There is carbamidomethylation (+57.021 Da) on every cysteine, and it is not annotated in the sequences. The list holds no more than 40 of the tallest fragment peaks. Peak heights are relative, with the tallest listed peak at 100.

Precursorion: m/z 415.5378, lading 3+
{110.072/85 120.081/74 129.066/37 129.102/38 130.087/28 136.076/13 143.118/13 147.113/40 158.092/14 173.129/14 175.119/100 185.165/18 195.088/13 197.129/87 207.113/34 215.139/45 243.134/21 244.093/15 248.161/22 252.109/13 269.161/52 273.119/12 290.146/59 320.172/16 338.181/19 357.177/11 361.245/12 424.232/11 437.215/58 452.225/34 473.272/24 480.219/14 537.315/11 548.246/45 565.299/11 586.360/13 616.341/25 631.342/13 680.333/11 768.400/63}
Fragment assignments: y1 +R at 175.119; y2 +D at 290.146; y3 +F at 437.215; b3 +SLH at 338.181; b5 +GG at 452.225; b7 +ID at 680.333; y1-NH3 at 158.092; y2-NH3 at 273.119; y4-NH3 at 548.246; b3-H2O at 320.172; a2 at 173.129; a5 at 424.232; internal-HG at 195.088; internal-DQ at 244.093; internal-HGG at 252.109; internal-IDQ at 357.177; immonium H at 110.072; immonium F at 120.081
Proposed peptide: SLHGGIDQFDR - almost certain, 99%
Chemical formula: C53H81N17O18
Theoretical neutral mass: 1243.5945 Da
Precursor error: -2.4 ppm
Intensity explained: 49%
Backbone bonds with an ion: 6 of 10
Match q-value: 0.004

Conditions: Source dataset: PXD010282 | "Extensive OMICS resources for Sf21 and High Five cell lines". Species listed for the study: Spodoptera frugiperda and Trichoplusia ni. Digestion protease: trypsin. Fragment m/z values are singly charged equivalents where a charge could be assigned, and as recorded otherwise.